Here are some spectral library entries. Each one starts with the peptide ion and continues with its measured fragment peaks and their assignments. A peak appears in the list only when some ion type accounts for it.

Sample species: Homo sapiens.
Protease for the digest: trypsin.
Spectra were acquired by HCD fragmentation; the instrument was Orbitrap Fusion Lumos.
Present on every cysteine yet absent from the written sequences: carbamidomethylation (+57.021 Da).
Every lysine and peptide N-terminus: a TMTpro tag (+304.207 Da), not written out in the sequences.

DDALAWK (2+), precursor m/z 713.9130
305.214 <26%> cleaved tag
420.241 <28%> b1+
451.320 <89%> y1+
535.268 <60%> b2+
606.305 <43%> b3+
637.399 <75%> y2+
691.394 <16%> a4+
704.909 <9%> p-H2O++
708.436 <68%> y3+
719.389 <72%> b4+
790.427 <100%> b5+
821.520 <19%> y4+
892.556 <44%> y5+
948.509 <13%> a6+
976.505 <35%> b6+
1007.584 <18%> y6+
Estimated confidence: secure

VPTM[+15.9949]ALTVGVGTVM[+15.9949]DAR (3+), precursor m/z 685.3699
175.119 <7%> y1+
197.128 <6%> int. LT-H2O
215.139 <5%> int. LT
246.156 <52%> y2+
258.145 <6%> int. TVG
268.165 <18%> int. ALT-H2O
286.176 <5%> int. ALT
328.132 <8%> int. PTM[+15.9949]-H2O
346.143 <4%> int. PTM[+15.9949]
361.183 <7%> y3+
376.288 <9%> a1+
404.283 <100%> b1+
417.180 <9%> int. PTM[+15.9949]A
508.218 <6%> y4+
543.288 <5%> y5-CH4SO+
584.373 <40%> b3-H2O+
602.383 <22%> b3+
607.286 <7%> y5+
644.336 <9%> y13-H2O++
701.357 <43%> y7-CH4SO+
708.334 <10%> y6+
747.344 <4%> y7-H2O+
749.419 <27%> b4+
756.457 <11%> b5-CH4SO+
765.355 <49%> y7+
792.461 <5%> a5+
800.425 <18%> y8-CH4SO+
820.456 <52%> b5+
857.447 <75%> y9-CH4SO+
864.424 <14%> y8+
903.433 <5%> y9-H2O+
921.445 <59%> y9+
933.539 <10%> b6+
956.515 <22%> y10-CH4SO+
1016.576 <11%> b7-H2O+
1020.513 <16%> y10+
1034.587 <5%> b7+
1057.562 <28%> y11-CH4SO+
1121.560 <16%> y11+
1122.563 <16%> y11+ M+1
Estimated confidence: secure

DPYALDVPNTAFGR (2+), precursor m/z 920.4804
175.119 <5%> y1+
305.214 <10%> cleaved tag
313.151 <4%> int. PNT
332.160 <4%> int. PYA
420.241 <100%> b1+
450.246 <5%> y4+
560.269 <4%> int. PYALD
652.361 <3%> a3+
680.357 <7%> b3+
745.362 <3%> y7-NH3+
751.394 <6%> b4+
762.389 <20%> y7+
844.437 <3%> y8-NH3+
861.457 <59%> y8+
864.479 <3%> b5+
976.485 <5%> y9+
979.506 <19%> b6+
1078.574 <10%> b7+
1079.578 <10%> b7+ M+1
1089.571 <4%> y10+
1160.603 <4%> y11+
1420.720 <40%> y13+
Estimated confidence: secure

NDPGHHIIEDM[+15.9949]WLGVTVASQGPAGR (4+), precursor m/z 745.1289
110.072 <5%> immonium H
159.092 <55%> immonium W
173.129 <11%> int. VT-CO
175.119 <5%> y1+
201.123 <6%> int. VT
232.141 <5%> y2+
240.134 <6%> int. GVT-H2O
258.145 <5%> int. GVT
400.231 <15%> y4+
440.226 <5%> y5-NH3+
457.252 <38%> y5+
478.244 <7%> b10+++
481.742 <18%> b6++
527.255 <8%> b11+++
534.285 <100%> b2+
538.285 <16%> b7++
542.284 <5%> int. PGHHI
568.284 <5%> y6-NH3+
585.311 <13%> y6+
589.282 <7%> b12+++
594.826 <14%> b8++
645.984 <7%> b14+++
659.348 <9%> b9++
672.343 <49%> y7+
716.861 <39%> b10++
743.380 <70%> y8+
790.379 <84%> b11++
825.418 <11%> b5+
842.448 <30%> y9+
883.418 <33%> b12++
926.468 <5%> y10-NH3+
939.960 <9%> b13++
943.495 <50%> y10+
962.476 <4%> b6+
968.471 <18%> b14++
1042.563 <7%> y11+
1059.524 <6%> b16-H2O++
1075.560 <5%> b7+
1099.584 <51%> y12+
1212.667 <5%> y13+
Estimated confidence: secure

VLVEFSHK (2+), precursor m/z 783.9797
305.214 <32%> cleaved tag
376.288 <31%> a1+
404.283 <100%> b1+
451.320 <59%> y1+
517.367 <68%> b2+
588.379 <46%> y2+
616.436 <39%> b3+
675.411 <34%> y3+
745.478 <42%> b4+
774.974 <17%> p-H2O++
822.480 <42%> y4+
864.552 <5%> a5+
892.547 <27%> b5+
933.511 <12%> y5-H2O+
951.522 <43%> y5+
961.568 <7%> b6-H2O+
979.579 <41%> b6+
1050.591 <44%> y6+
1088.642 <10%> a7+
1098.628 <10%> b7-H2O+
1116.637 <19%> b7+
1163.674 <61%> y7+
Estimated confidence: secure